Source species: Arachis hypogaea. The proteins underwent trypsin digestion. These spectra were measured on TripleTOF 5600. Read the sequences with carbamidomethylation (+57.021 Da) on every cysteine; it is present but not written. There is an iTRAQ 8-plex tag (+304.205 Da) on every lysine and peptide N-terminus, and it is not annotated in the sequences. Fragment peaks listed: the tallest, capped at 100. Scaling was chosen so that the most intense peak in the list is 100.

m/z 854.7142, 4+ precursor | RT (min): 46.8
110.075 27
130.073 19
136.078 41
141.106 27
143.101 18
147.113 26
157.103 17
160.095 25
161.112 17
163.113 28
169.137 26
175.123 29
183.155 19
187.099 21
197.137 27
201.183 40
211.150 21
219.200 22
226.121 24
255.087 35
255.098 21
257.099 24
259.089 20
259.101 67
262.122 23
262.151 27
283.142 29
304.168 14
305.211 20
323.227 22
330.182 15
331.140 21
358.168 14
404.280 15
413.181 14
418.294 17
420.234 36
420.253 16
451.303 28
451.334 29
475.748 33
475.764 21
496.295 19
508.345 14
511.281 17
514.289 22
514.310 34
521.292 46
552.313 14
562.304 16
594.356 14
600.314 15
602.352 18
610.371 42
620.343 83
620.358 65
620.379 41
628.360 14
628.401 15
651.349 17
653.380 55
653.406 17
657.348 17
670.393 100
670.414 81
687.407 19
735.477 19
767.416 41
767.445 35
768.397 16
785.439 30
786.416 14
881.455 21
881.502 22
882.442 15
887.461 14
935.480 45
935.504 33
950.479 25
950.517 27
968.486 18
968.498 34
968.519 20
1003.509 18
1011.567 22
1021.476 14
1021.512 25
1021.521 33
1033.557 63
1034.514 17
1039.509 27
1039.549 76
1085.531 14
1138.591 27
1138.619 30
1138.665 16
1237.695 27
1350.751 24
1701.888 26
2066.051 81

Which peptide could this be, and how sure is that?
DTVFNSAVVLPVPAGGPTVTFAADDPLRER (confidence 99%)

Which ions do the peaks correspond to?
- y2, 304.168
- y5, 670.393
- y6, 785.439
- y16, 1701.888
- y18++, 935.480
- y20, 2066.051
- y20++, 1033.557
- b1, 420.234
- b2, 521.292
- b3, 620.358
- b4, 767.416
- b5, 881.455
- b6, 968.498
- b7, 1039.549
- b8, 1138.591
- b9, 1237.695
- b10, 1350.751
- y5-NH3, 653.380
- y6-NH3, 768.397
- y7-H2O, 882.442
- b3-H2O, 602.352
- b6-H2O, 950.479
- b7-H2O, 1021.521
- int(PAG), 226.121
- int(PAGG), 283.142
- intact tag, 305.211

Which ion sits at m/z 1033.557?
The peak at m/z 1033.557 belongs to y20++, i.e. the last 20 residues (PVPAGGPTVTFAADDPLRER), charge 2+.